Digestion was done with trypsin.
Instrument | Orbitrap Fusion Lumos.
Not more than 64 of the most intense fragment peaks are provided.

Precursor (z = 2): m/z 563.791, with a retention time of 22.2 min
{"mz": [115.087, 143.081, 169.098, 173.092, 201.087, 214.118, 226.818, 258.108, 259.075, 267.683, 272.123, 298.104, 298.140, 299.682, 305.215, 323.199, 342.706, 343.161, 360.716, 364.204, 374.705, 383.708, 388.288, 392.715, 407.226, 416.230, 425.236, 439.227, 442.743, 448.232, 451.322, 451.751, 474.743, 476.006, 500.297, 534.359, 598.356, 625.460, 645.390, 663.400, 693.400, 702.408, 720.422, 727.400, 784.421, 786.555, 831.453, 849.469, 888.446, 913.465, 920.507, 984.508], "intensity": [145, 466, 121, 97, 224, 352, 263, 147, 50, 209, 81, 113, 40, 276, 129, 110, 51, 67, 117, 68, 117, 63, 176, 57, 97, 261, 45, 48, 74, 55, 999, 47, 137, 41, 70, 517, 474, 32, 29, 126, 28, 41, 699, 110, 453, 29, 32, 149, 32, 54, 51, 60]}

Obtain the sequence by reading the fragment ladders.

Precursor m/z 563.791 at 2+ works out to 1125.567 Da neutral mass.

y ions: C-terminus first, starting mass water plus a proton (19.018):
y1 451.322: +432.304 = K(+304.21)
y2 598.356: +147.034 = M(+15.99)
y3 727.400: +129.044 = E
y4 784.421: +57.021 = G
y5 913.465: +129.044 = E
y6 984.508: +71.043 = A
Intact peptide (MH+) less the final y ion: 142.07 = possibly A + A

b series | from N-terminus | start H+ (1.007):
b2 143.081: +142.074 = possibly A + A
b3 214.118: +71.037 = A
b4 343.161: +129.043 = E

These singly charged ions give only part of the sequence: <142.074>AEGEM(ox)K(tmtpro).

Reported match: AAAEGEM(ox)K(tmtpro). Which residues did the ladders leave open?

- AA: calculated 142.074, observed 142.074
Its calculated mass is 1125.566 Da, and the precursor gives 1125.567.

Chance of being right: 99%
Assignments: 115.087 is a2 | 143.081 is b2 | 173.092 is internal-AE-28 | 201.087 is internal-AE | 214.118 is b3 | 258.108 is internal-AEG | 272.123 is internal-AAE | 305.215 is tag ion | 343.161 is b4 | 360.716 is y4-64^2 | 383.708 is y4-18^2 | 392.715 is y4^2 | 448.232 is y5-18^2 | 451.322 is y1 | 534.359 is y2-64 | 598.356 is y2 | 663.400 is y3-64 | 720.422 is y4-64 | 727.400 is y3 | 784.421 is y4 | 849.469 is y5-64 | 913.465 is y5 | 920.507 is y6-64 | 984.508 is y6